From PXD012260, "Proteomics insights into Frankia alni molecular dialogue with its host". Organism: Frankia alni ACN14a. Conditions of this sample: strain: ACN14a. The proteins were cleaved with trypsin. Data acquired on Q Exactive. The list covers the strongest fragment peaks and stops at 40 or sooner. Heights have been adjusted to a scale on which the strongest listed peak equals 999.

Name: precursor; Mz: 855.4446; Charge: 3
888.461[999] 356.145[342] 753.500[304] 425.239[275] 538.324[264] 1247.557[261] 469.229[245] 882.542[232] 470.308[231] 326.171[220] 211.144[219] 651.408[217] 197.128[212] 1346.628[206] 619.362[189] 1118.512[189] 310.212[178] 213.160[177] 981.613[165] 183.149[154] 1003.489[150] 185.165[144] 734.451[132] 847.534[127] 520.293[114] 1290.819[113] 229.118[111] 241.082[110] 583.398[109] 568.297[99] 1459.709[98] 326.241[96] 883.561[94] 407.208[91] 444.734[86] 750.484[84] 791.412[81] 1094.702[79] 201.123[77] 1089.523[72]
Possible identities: {"[Acetyl]-SEPLVPVEVLLVEDDPGDVLMTR": 0.99}
Modified residues: acetylation on the N-terminus
Chemical formula: C113H186N26O39S
Theoretical neutral mass: 2563.3091 Da
Precursor error: +1.1 ppm
Organism: Frankia alni
Neutral mass: 2563.312 Da
Matched peaks:
mz,ion
183.149,internal-PL-CO
185.165,internal-LV-CO
197.128,internal-VP
201.123,internal-VE-CO
211.144,internal-PL
213.160,internal-LV
229.118,internal-VE
241.082,b2-H2O+
310.212,internal-PLV
326.171,internal-PVE
326.241,internal-VLL
356.145,b3+
407.208,y3+
425.239,internal-VPVE
444.734,y8++
469.229,b4+
520.293,y4+
538.324,internal-PVEVL
568.297,b5+
619.362,y5+
651.408,internal-PVEVLL
791.412,y7+
888.461,y8+
1003.489,y9+
1118.512,y10+
1247.557,y11+
1346.628,y12+
1459.709,y13+